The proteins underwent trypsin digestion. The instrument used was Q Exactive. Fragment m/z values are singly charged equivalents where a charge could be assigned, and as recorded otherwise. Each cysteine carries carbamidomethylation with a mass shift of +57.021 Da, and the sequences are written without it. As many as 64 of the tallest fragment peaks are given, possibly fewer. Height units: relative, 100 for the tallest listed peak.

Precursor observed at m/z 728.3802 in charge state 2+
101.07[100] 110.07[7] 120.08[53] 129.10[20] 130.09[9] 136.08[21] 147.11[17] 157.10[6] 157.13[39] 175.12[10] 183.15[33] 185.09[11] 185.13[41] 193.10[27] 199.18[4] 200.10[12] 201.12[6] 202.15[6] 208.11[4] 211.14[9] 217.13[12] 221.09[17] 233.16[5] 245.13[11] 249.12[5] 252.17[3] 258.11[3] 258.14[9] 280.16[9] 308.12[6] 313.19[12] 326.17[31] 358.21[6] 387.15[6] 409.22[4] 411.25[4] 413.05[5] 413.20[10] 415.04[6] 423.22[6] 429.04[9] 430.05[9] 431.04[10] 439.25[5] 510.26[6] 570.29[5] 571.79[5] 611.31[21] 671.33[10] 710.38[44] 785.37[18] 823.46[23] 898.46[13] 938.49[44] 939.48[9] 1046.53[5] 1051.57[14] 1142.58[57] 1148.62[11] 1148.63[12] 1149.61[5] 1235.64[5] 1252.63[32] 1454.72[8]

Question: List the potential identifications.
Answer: GYSPIDIVTTSFR
Match confidence: 99%
Next best: -

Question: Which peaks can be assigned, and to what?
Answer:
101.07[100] [unassigned] 110.07[7] [unassigned] 120.08[53] [F immonium] 129.10[20] [unassigned] 130.09[9] [unassigned] 136.08[21] [Y immonium] 147.11[17] [unassigned] 157.10[6] [unassigned] 157.13[39] [unassigned] 175.12[10] [y1] 183.15[33] [unassigned] 185.09[11] [unassigned] 185.13[41] [unassigned] 193.10[27] [a2] 199.18[4] [unassigned] 200.10[12] [unassigned] 201.12[6] [unassigned] 202.15[6] [unassigned] 208.11[4] [unassigned] 211.14[9] [unassigned] 217.13[12] [unassigned] 221.09[17] [b2] 233.16[5] [unassigned] 245.13[11] [unassigned] 249.12[5] [unassigned] 252.17[3] [unassigned] 258.11[3] [unassigned] 258.14[9] [unassigned] 280.16[9] [unassigned] 308.12[6] [b3] 313.19[12] [unassigned] 326.17[31] [int PID] 358.21[6] [unassigned] 387.15[6] [unassigned] 409.22[4] [y3] 411.25[4] [unassigned] 413.05[5] [unassigned] 413.20[10] [int SPID] 415.04[6] [unassigned] 423.22[6] [unassigned] 429.04[9] [unassigned] 430.05[9] [unassigned] 431.04[10] [unassigned] 439.25[5] [int PIDI] 510.26[6] [y4] 570.29[5] [unassigned] 571.79[5] [unassigned] 611.31[21] [y5] 671.33[10] [unassigned] 710.38[44] [y6] 785.37[18] [unassigned] 823.46[23] [y7] 898.46[13] [unassigned] 938.49[44] [y8] 939.48[9] [unassigned] 1046.53[5] [unassigned] 1051.57[14] [y9] 1142.58[57] [unassigned] 1148.62[11] [unassigned] 1148.63[12] [y10] 1149.61[5] [unassigned] 1235.64[5] [unassigned] 1252.63[32] [unassigned] 1454.72[8] [unassigned]

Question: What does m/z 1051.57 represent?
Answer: m/z 1051.57, ion y9, the last 9 residues (IDIVTTSFR), charge 1+.

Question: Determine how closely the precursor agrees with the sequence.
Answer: The expected m/z is 728.3775, making the error +3.6 ppm.

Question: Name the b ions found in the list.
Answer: b2 and b3.

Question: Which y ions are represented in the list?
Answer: y1, y3, y4, y5, y6, y7, y8, y9 and y10.